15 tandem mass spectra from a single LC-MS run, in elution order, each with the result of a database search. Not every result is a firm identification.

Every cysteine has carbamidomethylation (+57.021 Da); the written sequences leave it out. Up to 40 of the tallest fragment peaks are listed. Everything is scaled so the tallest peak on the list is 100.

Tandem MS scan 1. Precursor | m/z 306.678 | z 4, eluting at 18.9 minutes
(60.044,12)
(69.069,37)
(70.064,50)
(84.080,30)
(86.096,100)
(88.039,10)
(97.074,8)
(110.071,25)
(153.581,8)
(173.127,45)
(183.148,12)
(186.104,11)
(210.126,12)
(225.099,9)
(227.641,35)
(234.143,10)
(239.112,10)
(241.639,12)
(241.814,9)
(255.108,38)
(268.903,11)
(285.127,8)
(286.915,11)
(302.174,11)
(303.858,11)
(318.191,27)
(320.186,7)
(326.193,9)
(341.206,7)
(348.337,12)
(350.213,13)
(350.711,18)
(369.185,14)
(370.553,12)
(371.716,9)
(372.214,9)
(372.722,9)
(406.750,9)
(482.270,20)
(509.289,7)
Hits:
* DRPISLK[Carbamyl]HSK (low)
* DRPISLKHSK[Carbamyl] (very low)
These differ only in where the modification sits.
Annotation (top candidate):
- imm. S, 60.044
- imm. P, 70.064
- imm. K-NH3, 84.080
- imm. L/I, 86.096
- a1+, 88.039
- imm. H, 110.071
- y3++, 186.104
- HS internal, 225.099
- y2+, 234.143
- b4++, 241.639
- b2-NH3+, 255.108
- prec-H2O++++, 302.174
- y8+++, 318.191
- b3+, 369.185
- y6++, 371.716
- b4+, 482.270

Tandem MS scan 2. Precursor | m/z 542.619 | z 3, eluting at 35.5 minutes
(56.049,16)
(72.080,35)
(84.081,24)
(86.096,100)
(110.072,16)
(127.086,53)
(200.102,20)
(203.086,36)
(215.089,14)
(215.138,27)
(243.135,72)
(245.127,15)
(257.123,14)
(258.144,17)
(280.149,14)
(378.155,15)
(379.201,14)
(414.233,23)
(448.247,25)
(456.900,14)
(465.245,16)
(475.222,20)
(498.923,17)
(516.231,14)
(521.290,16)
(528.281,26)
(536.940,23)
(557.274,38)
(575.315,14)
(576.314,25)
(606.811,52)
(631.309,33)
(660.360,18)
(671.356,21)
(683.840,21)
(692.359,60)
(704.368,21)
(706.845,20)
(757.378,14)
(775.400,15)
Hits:
* IEK[Carbamyl]VVVHM[Oxidation]GVGEGGR (low)
Annotation:
- imm. V, 72.080
- imm. L/I, 86.096
- imm. H, 110.072
- a2+, 215.138
- b2+, 243.135
- b3+, 414.233
- y5+, 475.222
- prec-NH3+++, 536.940
- y11++, 557.274
- b10++, 576.314
- y12++, 606.811
- y7+, 631.309
- y13-CH4SO++, 660.360
- y13-NH3++, 683.840
- y13++, 692.359

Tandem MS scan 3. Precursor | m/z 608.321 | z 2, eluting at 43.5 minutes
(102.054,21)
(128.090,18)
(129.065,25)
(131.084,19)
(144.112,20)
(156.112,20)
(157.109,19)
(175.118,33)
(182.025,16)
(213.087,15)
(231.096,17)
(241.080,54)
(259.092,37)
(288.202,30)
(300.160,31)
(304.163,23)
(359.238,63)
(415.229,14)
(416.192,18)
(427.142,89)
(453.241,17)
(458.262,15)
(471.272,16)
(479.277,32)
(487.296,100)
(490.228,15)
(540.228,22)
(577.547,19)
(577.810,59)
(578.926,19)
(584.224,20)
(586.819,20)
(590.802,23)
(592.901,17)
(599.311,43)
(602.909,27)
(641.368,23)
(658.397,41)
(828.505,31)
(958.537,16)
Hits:
* EEEGLK[Carbamyl]QALR (high)
Matched intensity: 57%
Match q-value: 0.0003
Order taken from the database: G4-L5
Annotation:
- a1+, 102.054
- y1-H2O+, 157.109
- y1+, 175.118
- a2+, 231.096
- b2-H2O+, 241.080
- b2+, 259.092
- y2+, 288.202
- y3+, 359.238
- b4-H2O+, 427.142
- y8++, 479.277
- y4+, 487.296
- b5-H2O+, 540.228
- prec-H2O++, 599.311
- y5-NH3+, 641.368
- y5+, 658.397
- y7+, 828.505

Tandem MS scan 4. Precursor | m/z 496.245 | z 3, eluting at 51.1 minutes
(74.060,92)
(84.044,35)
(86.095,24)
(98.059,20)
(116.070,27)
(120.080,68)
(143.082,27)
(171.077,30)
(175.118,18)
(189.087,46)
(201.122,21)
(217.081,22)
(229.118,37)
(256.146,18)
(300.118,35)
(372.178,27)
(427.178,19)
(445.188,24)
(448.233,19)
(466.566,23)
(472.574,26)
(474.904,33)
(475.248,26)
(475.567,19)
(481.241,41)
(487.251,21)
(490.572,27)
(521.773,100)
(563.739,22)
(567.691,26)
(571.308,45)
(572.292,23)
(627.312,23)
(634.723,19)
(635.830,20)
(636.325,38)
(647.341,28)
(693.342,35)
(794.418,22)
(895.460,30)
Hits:
* TS[Formyl]EVFTFDTQKR (moderate)
* T[Formyl]SEVFTFDTQKR (very low)
* [Formyl]-TSEVFTFDTQKR (very low)
These differ only in where the modification sits.
Annotation (top candidate):
- a1+, 74.060
- imm. E-H2O, 84.044
- imm. F, 120.080
- y1+, 175.118
- a2+, 189.087
- EV-CO internal, 201.122
- b2+, 217.081
- EV internal, 229.118
- b4-H2O+, 427.178
- b4+, 445.188
- y7++, 448.233
- prec-NH3+++, 490.572
- y8++, 521.773
- y9++, 571.308
- y10-NH3++, 627.312
- y10++, 635.830
- y5+, 647.341
- y11++, 693.342
- y6+, 794.418
- y7+, 895.460

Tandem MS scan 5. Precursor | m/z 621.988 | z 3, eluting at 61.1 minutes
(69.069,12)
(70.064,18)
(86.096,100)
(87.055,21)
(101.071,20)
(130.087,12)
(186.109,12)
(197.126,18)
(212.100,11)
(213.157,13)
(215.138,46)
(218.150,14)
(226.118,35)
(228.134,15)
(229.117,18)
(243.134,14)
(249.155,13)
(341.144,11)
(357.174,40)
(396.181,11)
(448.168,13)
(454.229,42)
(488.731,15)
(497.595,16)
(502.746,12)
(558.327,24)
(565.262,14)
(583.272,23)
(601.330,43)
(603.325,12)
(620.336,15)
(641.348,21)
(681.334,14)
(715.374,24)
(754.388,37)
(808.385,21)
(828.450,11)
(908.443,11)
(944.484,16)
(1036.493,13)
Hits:
* EINPEPQLDINPK[Carbamyl]DAK (high)
Matched intensity: 72%
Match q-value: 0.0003
Order taken from the database: E1-I2, P6-Q7, L8-D9, P12-D14, A15-K16
Annotation:
- imm. P, 70.064
- imm. L/I, 86.096
- imm. N, 87.055
- imm. Q, 101.071
- y1-NH3+, 130.087
- a2+, 215.138
- y2+, 218.150
- PQ internal, 226.118
- IN internal, 228.134
- LD internal, 229.117
- b2+, 243.134
- NPE internal, 341.144
- b3+, 357.174
- b4+, 454.229
- b5-H2O+, 565.262
- b5+, 583.272
- y5+, 601.330
- y11++, 641.348
- y6+, 715.374
- y13++, 754.388
- b7+, 808.385
- y7+, 828.450
- b9+, 1036.493

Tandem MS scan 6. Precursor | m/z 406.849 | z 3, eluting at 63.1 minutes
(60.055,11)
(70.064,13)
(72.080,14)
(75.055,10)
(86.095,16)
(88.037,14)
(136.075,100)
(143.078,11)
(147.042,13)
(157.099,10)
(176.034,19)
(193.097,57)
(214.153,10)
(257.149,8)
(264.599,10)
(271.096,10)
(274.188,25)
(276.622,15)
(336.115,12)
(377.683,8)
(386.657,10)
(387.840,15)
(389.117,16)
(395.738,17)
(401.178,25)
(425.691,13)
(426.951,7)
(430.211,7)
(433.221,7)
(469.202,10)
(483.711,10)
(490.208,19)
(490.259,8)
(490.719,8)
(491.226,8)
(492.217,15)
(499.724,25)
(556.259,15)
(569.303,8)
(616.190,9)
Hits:
* GYDELLDTVR and a calcium ion in place of two protons (+37.947 Da), position not fixed by the fragments (high)
Annotation:
- imm. V, 72.080
- imm. L/I, 86.095
- imm. D, 88.037
- imm. Y, 136.075
- a2+, 193.097
- y2+, 274.188
- b3+, 336.115
- y9+++, 387.840
- y4+, 490.259
- y8-H2O++, 490.719
- y8++, 499.724
- b5+, 616.190

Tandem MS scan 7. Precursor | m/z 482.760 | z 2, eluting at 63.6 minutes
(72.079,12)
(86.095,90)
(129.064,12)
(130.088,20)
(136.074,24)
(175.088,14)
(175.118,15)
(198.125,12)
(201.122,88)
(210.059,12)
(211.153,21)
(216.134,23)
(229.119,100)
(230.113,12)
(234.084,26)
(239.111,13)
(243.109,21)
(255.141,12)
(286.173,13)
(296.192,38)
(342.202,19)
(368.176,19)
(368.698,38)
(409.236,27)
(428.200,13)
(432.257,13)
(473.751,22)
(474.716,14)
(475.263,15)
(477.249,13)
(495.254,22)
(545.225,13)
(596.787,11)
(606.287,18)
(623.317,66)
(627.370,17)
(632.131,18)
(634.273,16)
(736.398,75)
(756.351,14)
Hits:
* N[Deamidated]LLQNFSK (very low)
Annotation:
- imm. L/I, 86.095
- y1-NH3+, 130.088
- a2+, 201.122
- y2-H2O+, 216.134
- b2+, 229.119
- QN internal, 243.109
- b3+, 342.202
- y6++, 368.698
- prec-H2O++, 473.751
- y4-H2O+, 477.249
- y4+, 495.254
- y5-NH3+, 606.287
- y5+, 623.317
- y6+, 736.398

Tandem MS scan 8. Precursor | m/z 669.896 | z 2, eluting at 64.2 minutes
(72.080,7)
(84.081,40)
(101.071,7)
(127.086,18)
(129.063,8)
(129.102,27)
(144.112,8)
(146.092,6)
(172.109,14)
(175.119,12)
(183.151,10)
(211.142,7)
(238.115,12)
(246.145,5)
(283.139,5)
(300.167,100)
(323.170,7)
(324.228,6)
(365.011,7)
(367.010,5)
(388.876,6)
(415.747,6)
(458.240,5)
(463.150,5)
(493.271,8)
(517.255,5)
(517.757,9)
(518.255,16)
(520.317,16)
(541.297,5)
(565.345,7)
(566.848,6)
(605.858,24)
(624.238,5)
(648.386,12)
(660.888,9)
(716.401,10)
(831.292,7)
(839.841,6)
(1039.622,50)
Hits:
* GAK[Carbamyl]PILSVQNLR (low)
Annotation:
- imm. V, 72.080
- a2+, 101.071
- y1+, 175.119
- PI-CO internal, 183.151
- PI internal, 211.142
- b3-NH3+, 283.139
- b3+, 300.167
- PIL internal, 324.228
- b5-NH3+, 493.271
- y9++, 520.317
- y10++, 605.858
- prec-H2O++, 660.888
- y6+, 716.401
- y9+, 1039.622

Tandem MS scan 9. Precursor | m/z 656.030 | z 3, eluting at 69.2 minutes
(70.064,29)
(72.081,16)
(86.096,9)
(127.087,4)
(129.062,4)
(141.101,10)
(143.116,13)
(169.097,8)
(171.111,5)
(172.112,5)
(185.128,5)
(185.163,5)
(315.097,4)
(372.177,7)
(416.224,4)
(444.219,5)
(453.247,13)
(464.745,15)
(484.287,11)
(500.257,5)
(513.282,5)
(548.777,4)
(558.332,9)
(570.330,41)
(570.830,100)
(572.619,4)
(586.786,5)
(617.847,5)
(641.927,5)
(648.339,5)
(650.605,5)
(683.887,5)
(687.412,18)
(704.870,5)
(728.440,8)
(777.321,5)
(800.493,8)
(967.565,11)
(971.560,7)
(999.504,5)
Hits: none found

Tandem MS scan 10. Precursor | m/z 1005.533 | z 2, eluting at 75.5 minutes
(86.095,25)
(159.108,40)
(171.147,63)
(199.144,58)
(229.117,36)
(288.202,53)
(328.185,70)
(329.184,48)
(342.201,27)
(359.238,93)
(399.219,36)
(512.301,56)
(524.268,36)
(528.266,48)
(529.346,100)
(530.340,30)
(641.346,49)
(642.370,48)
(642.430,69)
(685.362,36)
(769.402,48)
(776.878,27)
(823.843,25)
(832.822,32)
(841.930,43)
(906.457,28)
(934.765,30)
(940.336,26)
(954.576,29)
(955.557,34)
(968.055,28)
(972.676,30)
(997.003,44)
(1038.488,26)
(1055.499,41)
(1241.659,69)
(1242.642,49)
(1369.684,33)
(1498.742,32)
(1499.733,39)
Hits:
* VVELAEQGNDPSQ[Deamidated]IGLALR (moderate)
* VVELAEQGN[Deamidated]DPSQIGLALR (very low)
These differ only in where the modification sits.
Annotation (top candidate):
- imm. L/I, 86.095
- a2+, 171.147
- b2+, 199.144
- VE internal, 229.117
- y2+, 288.202
- b3+, 328.185
- VEL internal, 342.201
- y3+, 359.238
- b5+, 512.301
- y5+, 529.346
- b6+, 641.346
- y6+, 642.430
- y13++, 685.362
- b7+, 769.402
- y15-NH3++, 776.878
- y16++, 841.930
- y17++, 906.457
- y9+, 955.557
- prec-NH3++, 997.003
- b10-NH3+, 1038.488
- b10+, 1055.499
- y12+, 1241.659
- y13+, 1369.684
- y14+, 1498.742
- y14+ isotope, 1499.733

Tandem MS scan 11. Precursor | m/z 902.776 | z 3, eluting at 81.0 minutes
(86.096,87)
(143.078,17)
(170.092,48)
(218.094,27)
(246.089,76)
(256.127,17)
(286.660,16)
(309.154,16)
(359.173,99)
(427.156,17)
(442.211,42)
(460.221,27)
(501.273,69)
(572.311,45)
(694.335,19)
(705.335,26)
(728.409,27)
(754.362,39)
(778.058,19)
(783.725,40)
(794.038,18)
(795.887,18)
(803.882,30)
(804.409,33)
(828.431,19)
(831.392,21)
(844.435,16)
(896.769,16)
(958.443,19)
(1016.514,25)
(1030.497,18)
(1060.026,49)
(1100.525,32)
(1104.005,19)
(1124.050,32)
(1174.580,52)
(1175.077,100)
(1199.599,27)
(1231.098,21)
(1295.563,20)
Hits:
* NMITGASQADNAVLVVAADDGVAPQTR + a sodium ion in place of a proton (+21.982 Da) (site open) (low)
Annotation:
- imm. L/I, 86.096
- a2+, 218.094
- b2+, 246.089
- y5++, 286.660
- b3+, 359.173
- b4-H2O+, 442.211
- b4+, 460.221
- y4+, 501.273
- y5+, 572.311
- y7+, 728.409
- prec-H2O+++, 896.769
- y9+, 958.443
- y20++, 1016.514
- y21++, 1060.026
- y11+, 1100.525
- y23++, 1124.050
- y24++, 1174.580
- y24++ isotope, 1175.077
- y12+, 1199.599
- y25++, 1231.098
- b13+, 1295.563

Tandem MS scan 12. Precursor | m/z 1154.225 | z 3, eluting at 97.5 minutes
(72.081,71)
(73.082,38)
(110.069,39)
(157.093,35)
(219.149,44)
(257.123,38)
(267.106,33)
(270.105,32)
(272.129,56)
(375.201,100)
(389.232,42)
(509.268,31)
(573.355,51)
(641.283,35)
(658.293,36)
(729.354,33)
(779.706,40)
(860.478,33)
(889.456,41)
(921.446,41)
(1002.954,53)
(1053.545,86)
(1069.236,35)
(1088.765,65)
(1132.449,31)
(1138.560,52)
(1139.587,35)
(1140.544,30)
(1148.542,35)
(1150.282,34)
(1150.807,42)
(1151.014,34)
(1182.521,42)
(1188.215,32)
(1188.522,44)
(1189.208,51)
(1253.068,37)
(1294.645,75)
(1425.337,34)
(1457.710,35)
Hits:
* VFQQN[Deamidated]GLMNHGSILGNGAYYGVDYTADALELK as its M+1 isotope (very low)
* VFQQNGLMNHGSILGN[Deamidated]GAYYGVDYTADALELK as its M+1 isotope (very low)
Annotation (top candidate):
- imm. V, 72.081
- imm. H, 110.069
- a2+, 219.149
- b3+, 375.201
- y3+, 389.232
- y5+, 573.355
- b6-NH3+, 658.293
- y13++, 729.354
- y8+, 860.478
- y10+, 1138.560
- y12+, 1294.645
- y13+, 1457.710

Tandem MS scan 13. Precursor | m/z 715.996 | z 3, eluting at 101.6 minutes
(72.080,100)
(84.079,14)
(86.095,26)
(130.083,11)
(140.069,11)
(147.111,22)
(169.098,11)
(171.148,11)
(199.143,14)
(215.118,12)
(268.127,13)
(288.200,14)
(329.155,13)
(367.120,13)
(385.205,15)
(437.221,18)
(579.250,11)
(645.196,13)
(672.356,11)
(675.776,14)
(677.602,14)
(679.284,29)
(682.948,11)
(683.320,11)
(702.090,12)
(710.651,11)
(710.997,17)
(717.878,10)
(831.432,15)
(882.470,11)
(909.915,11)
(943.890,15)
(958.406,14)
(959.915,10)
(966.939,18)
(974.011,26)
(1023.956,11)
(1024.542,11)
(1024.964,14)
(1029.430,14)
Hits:
* VNNTFDSVLNTVWEDNLK plus a calcium ion in place of two protons (+37.947 Da), site not determined (very low)
Annotation:
- imm. V, 72.080
- imm. L/I, 86.095
- y1+, 147.111
- y15++, 909.915
- y16-NH3++, 958.406
- y16++, 966.939
- y17++, 1023.956

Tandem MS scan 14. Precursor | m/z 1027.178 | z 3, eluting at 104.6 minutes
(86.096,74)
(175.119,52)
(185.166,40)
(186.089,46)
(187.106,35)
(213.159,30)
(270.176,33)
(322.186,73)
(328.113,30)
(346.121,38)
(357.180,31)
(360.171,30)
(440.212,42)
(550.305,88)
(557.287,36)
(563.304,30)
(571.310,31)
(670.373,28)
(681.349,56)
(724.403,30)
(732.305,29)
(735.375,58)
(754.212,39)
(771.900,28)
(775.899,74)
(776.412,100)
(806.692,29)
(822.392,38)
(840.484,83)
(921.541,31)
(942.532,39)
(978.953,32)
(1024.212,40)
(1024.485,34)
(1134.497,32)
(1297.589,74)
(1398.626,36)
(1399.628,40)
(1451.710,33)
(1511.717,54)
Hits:
* VLAGETVAVVNAEDTVITGSEEDVMGK[Carbamyl]FR (low)
Annotation:
- imm. L/I, 86.096
- y1+, 175.119
- a2+, 185.166
- b2+, 213.159
- y2+, 322.186
- EDT-H2O internal, 328.113
- EDT internal, 346.121
- MGK[Carbamyl] internal, 360.171
- y4+, 550.305
- b6+, 571.310
- b7+, 670.373
- y5+, 681.349
- b9+, 840.484
- b10-H2O+, 921.541
- y8+, 1024.485
- y11+, 1297.589
- y12+, 1398.626
- y12+ isotope, 1399.628
- b15-H2O+, 1451.710
- y13+, 1511.717

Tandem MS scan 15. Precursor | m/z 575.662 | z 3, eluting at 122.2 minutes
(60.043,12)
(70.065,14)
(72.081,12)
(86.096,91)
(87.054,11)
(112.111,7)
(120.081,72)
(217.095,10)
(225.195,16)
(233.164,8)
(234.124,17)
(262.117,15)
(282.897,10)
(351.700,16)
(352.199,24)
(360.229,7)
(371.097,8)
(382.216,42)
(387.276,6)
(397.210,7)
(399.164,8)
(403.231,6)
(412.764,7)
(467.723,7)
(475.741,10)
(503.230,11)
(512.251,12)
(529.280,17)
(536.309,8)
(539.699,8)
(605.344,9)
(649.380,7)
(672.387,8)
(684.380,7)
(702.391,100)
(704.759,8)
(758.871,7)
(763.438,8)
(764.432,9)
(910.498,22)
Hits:
* [Delta:H(2)C(2)]-LLEPGINFIPPFVSR (high)
Matched intensity: 68%
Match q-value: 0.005
Order taken from the database: L1-E3, P4-G5, P11-R15
Annotation:
- imm. P, 70.065
- imm. V, 72.081
- imm. L/I, 86.096
- imm. N, 87.054
- a1+, 112.111
- imm. F, 120.081
- a2+, 225.195
- NF-CO internal, 234.124
- NF internal, 262.117
- y6++, 351.700
- LEPG internal, 397.210
- PGINF internal, 529.280
- b5+, 536.309
- y5+, 605.344
- b6+, 649.380
- y12++, 672.387
- y6-H2O+, 684.380
- y6+, 702.391
- b7+, 763.438
- b8+, 910.498

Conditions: Sample from Haloferax mediterranei ATCC 33500. Conditions of this sample: strain: R-4 (ATCC 33500); material: membrane fraction (detergent micelles); genotype: wild type; treatment: anaerobic with 50 mM nitrate (denitrifying); time: 6 days anaerobic incubation; medium: 20% salt water with 0.5% yeast extract; extract: Triton X-100 solubilised membrane proteins; method: reversed-phase peptide LC, positive ESI QTOF, Auto MS/MS. The peptides come from proteins digested with trypsin. Fragmentation method: CID.